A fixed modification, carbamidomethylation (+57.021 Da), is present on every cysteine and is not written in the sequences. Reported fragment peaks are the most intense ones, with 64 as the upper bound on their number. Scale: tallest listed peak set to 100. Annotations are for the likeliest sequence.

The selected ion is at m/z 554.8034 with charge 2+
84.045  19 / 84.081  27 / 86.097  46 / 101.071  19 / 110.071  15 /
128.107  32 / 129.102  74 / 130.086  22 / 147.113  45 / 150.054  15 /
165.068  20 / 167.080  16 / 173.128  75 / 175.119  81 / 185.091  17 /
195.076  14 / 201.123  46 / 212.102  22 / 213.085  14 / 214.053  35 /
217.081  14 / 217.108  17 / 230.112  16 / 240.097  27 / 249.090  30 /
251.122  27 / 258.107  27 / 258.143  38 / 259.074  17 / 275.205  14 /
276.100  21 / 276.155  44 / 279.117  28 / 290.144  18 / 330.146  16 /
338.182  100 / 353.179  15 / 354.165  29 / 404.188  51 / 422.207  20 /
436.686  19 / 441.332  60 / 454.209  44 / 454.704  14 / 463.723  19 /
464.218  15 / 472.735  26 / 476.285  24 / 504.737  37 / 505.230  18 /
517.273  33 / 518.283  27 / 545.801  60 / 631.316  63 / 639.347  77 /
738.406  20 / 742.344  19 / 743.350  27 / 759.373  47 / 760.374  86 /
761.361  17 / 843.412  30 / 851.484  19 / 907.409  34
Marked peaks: 147.113 is y1+, 275.205 is y2+, 476.285 is y4+, 639.347 is y5+, 738.406 is y6+, 851.484 is y7+, 258.107 is b2+, 129.102 is y1-H2O+, 130.086 is y1-NH3+, 240.097 is b2-H2O+, 353.179 is b3-H2O+, 354.165 is b3-NH3+, 472.735 is b8-H2O++, 101.071 is a1+, 230.112 is a2+, 545.801 is precursor-H2O++, 84.045 is immonium E-H2O, 84.081 is immonium K-NH3, 86.097 is immonium L/I
First choice: QELVYSNKK (99%)
Mods: none
Chemical formula: C49H81N13O16
Cleavages seen: 6 of 8
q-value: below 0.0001
Source protein: Optineurin (Optn, Q8K3K8)
Species: Mus musculus
Neutral mass: 1107.592 Da
Stretches of unproven order: Q1-E2, S6-N7

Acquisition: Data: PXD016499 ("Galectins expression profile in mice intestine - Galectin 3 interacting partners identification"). The sample was sourced from Mus musculus. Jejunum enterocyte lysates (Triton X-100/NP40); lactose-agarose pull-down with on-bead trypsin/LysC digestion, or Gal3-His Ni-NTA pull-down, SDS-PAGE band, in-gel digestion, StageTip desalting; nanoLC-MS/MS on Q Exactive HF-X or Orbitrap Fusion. The sample: strain: C57BL/6; material: jejunum enterocytes. Peptides were generated by digestion with trypsin. Peptides were fragmented with HCD.